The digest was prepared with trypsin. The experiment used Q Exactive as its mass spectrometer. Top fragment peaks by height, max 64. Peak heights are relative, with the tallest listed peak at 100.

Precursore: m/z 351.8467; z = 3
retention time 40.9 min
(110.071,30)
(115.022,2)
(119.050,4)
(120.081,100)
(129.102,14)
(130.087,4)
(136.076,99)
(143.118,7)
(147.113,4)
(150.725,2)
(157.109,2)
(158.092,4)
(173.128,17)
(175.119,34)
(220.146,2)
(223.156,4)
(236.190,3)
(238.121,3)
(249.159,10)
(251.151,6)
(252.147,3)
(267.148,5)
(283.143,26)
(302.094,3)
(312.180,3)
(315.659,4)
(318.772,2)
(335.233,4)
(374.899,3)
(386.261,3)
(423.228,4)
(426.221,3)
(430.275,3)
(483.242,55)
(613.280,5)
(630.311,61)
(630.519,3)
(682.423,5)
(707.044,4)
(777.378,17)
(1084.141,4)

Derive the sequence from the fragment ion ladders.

The neutral mass calculated from the precursor m/z 351.8467 and charge 3+ is 1052.518 Da.

From a start of water plus a proton (19.018), the y ions read from the C-terminal end:
y1 175.119: +156.101 = R
y2 312.180: +137.061 = H
y3 426.221: +114.041 = N
y4 483.242: +57.021 = G
y5 630.311: +147.069 = F
y6 777.378: +147.067 = F
Between the last y ion and the whole peptide (MH+): 276.15 = perhaps L/I + Y (order unknown)

The steps fix <gap 276.15>FFGNHR, where a mass stands for residues that they leave open.

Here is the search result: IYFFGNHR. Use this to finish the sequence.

- IY: calculated 276.147, observed 276.15
Its calculated mass is 1052.519 Da, and the precursor gives 1052.518.

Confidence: almost certain, 99%
Assigned peaks: 110.071 -> imm. H | 120.081 -> imm. F | 136.076 -> imm. Y | 157.109 -> y1-H2O+ | 158.092 -> y1-NH3+ | 175.119 -> y1+ | 249.159 -> a2+ | 312.180 -> y2+ | 315.659 -> y5++ | 426.221 -> y3+ | 483.242 -> y4+ | 613.280 -> y5-NH3+ | 630.311 -> y5+ | 777.378 -> y6+